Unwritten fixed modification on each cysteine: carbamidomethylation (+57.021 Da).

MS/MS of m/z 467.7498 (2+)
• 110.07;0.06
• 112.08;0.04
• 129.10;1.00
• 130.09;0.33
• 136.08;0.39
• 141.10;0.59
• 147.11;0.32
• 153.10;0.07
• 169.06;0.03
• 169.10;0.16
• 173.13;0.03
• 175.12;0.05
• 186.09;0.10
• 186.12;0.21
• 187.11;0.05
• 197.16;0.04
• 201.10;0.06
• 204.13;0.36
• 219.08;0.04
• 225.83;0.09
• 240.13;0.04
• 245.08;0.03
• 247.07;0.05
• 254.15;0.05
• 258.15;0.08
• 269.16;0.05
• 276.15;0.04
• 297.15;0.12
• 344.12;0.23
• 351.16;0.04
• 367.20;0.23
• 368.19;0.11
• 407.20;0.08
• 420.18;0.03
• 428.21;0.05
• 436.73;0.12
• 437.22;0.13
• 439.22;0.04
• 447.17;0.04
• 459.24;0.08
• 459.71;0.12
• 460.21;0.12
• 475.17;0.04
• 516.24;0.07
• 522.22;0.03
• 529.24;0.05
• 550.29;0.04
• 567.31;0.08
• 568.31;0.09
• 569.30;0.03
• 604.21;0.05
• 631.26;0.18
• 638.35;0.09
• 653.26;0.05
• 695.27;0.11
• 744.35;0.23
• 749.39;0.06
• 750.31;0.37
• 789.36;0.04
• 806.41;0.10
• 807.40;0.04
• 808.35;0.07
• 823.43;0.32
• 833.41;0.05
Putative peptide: KGQ[Ammonia-loss]ASLYGK
Assignment confidence: low, 45%
Precursor neutral mass: 933.485 Da
Annotated peaks:
• 110.07;0.06 = unknown
• 112.08;0.04 = unknown
• 129.10;1.00 = y1-H2O
• 130.09;0.33 = y1-NH3
• 136.08;0.39 = imm(Y)
• 141.10;0.59 = unknown
• 147.11;0.32 = y1
• 153.10;0.07 = unknown
• 169.06;0.03 = unknown
• 169.10;0.16 = b2-NH3
• 173.13;0.03 = unknown
• 175.12;0.05 = unknown
• 186.09;0.10 = unknown
• 186.12;0.21 = b2
• 187.11;0.05 = y2-NH3
• 197.16;0.04 = unknown
• 201.10;0.06 = unknown
• 204.13;0.36 = y2
• 219.08;0.04 = unknown
• 225.83;0.09 = unknown
• 240.13;0.04 = unknown
• 245.08;0.03 = unknown
• 247.07;0.05 = unknown
• 254.15;0.05 = unknown
• 258.15;0.08 = unknown
• 269.16;0.05 = a3
• 276.15;0.04 = unknown
• 297.15;0.12 = b3
• 344.12;0.23 = unknown
• 351.16;0.04 = b4-NH3
• 367.20;0.23 = y3
• 368.19;0.11 = b4
• 407.20;0.08 = unknown
• 420.18;0.03 = unknown
• 428.21;0.05 = unknown
• 436.73;0.12 = unknown
• 437.22;0.13 = b5-H2O
• 439.22;0.04 = unknown
• 447.17;0.04 = unknown
• 459.24;0.08 = precursor-NH3++
• 459.71;0.12 = unknown
• 460.21;0.12 = unknown
• 475.17;0.04 = unknown
• 516.24;0.07 = unknown
• 522.22;0.03 = unknown
• 529.24;0.05 = unknown
• 550.29;0.04 = b6-H2O
• 567.31;0.08 = y5
• 568.31;0.09 = b6
• 569.30;0.03 = unknown
• 604.21;0.05 = unknown
• 631.26;0.18 = unknown
• 638.35;0.09 = y6
• 653.26;0.05 = unknown
• 695.27;0.11 = unknown
• 744.35;0.23 = unknown
• 749.39;0.06 = y7
• 750.31;0.37 = unknown
• 789.36;0.04 = unknown
• 806.41;0.10 = y8
• 807.40;0.04 = unknown
• 808.35;0.07 = unknown
• 823.43;0.32 = unknown
• 833.41;0.05 = unknown

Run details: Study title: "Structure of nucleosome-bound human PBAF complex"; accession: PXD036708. The sample was sourced from Homo sapiens. Structural study of the recombinant 13-subunit human PBAF chromatin remodeling complex bound to an in vitro acetylated nucleosome in the ADP-BeF3 state. Cross-linking mass spectrometry of the PBAF-nucleosome complex supported cryo-EM model building; the three runs are repeat injections of one cross-linked sample. Sample conditions: strain: Expi293F; material: purified recombinant PBAF complex bound to acetylated nucleosome; treatment: DSS cross-linking with ADP-BeF3. Protease used: trypsin. Acquisition: HCD on Q Exactive.